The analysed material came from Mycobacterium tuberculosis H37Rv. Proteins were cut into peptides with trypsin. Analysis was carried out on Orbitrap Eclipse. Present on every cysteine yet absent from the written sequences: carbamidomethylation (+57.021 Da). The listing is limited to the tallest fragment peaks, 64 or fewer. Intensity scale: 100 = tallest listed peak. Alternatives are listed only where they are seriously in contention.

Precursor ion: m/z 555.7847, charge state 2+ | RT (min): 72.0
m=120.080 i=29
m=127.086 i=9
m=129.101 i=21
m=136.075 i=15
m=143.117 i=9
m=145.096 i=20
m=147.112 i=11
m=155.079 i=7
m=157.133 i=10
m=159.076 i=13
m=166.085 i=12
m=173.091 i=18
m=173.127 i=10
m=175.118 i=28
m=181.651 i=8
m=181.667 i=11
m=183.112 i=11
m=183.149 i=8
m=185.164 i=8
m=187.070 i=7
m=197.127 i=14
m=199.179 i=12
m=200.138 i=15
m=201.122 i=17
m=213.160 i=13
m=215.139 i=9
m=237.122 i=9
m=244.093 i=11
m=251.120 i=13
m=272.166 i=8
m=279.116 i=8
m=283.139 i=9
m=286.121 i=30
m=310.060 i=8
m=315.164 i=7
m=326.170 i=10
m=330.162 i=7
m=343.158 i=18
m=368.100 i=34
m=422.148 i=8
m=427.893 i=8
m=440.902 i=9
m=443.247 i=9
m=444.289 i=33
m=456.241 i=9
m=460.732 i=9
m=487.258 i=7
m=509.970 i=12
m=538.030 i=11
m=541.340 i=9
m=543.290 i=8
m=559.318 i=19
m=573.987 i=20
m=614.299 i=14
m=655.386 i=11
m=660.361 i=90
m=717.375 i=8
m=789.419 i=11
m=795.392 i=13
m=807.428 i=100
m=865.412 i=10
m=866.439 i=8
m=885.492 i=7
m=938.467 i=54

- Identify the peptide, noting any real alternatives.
  - ATMFTDVAVR	0.99

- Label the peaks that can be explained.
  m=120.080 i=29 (Imm-F)
m=127.086 i=9 (?)
m=129.101 i=21 (?)
m=136.075 i=15 (?)
m=143.117 i=9 (?)
m=145.096 i=20 (a2)
m=147.112 i=11 (?)
m=155.079 i=7 (b2-H2O)
m=157.133 i=10 (?)
m=159.076 i=13 (?)
m=166.085 i=12 (?)
m=173.091 i=18 (b2)
m=173.127 i=10 (?)
m=175.118 i=28 (y1)
m=181.651 i=8 (?)
m=181.667 i=11 (?)
m=183.112 i=11 (?)
m=183.149 i=8 (?)
m=185.164 i=8 (?)
m=187.070 i=7 (?)
m=197.127 i=14 (?)
m=199.179 i=12 (?)
m=200.138 i=15 (?)
m=201.122 i=17 (?)
m=213.160 i=13 (?)
m=215.139 i=9 (?)
m=237.122 i=9 (?)
m=244.093 i=11 (?)
m=251.120 i=13 (MF-CO internal)
m=272.166 i=8 (?)
m=279.116 i=8 (MF internal)
m=283.139 i=9 (?)
m=286.121 i=30 (b3-H2O)
m=310.060 i=8 (?)
m=315.164 i=7 (?)
m=326.170 i=10 (?)
m=330.162 i=7 (?)
m=343.158 i=18 (?)
m=368.100 i=34 (?)
m=422.148 i=8 (?)
m=427.893 i=8 (?)
m=440.902 i=9 (?)
m=443.247 i=9 (?)
m=444.289 i=33 (y4)
m=456.241 i=9 (?)
m=460.732 i=9 (y8-H2O(2+))
m=487.258 i=7 (?)
m=509.970 i=12 (?)
m=538.030 i=11 (?)
m=541.340 i=9 (?)
m=543.290 i=8 (?)
m=559.318 i=19 (y5)
m=573.987 i=20 (?)
m=614.299 i=14 (?)
m=655.386 i=11 (?)
m=660.361 i=90 (y6)
m=717.375 i=8 (?)
m=789.419 i=11 (y7-H2O)
m=795.392 i=13 (?)
m=807.428 i=100 (y7)
m=865.412 i=10 (?)
m=866.439 i=8 (?)
m=885.492 i=7 (?)
m=938.467 i=54 (y8)